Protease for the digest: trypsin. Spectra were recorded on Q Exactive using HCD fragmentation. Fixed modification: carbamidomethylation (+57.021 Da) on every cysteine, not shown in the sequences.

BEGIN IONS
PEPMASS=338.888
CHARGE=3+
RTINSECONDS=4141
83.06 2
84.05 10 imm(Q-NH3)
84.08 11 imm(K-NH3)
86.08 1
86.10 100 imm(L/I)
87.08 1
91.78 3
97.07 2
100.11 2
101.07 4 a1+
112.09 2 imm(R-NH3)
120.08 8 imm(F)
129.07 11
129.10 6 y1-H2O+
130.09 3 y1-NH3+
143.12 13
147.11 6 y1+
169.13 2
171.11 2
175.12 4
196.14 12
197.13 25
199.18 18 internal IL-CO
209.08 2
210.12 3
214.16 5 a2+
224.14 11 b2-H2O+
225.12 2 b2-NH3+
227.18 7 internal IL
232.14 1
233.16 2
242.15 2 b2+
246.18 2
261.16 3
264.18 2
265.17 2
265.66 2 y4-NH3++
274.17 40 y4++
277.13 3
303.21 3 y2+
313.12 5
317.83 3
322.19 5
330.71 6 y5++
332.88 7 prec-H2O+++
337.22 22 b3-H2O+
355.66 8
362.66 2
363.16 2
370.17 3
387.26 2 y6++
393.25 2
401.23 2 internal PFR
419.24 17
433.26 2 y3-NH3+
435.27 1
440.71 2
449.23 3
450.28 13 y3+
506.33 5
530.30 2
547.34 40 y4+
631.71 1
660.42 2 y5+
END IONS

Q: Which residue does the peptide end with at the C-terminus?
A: Lysine, K.

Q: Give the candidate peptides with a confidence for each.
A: QILLPFRK [0.99]

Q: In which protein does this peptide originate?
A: 2-oxoglutarate dehydrogenase complex component E1 (Ogdh, Q60597), residues 845 to 852; it is shared, with other genes numbering 1.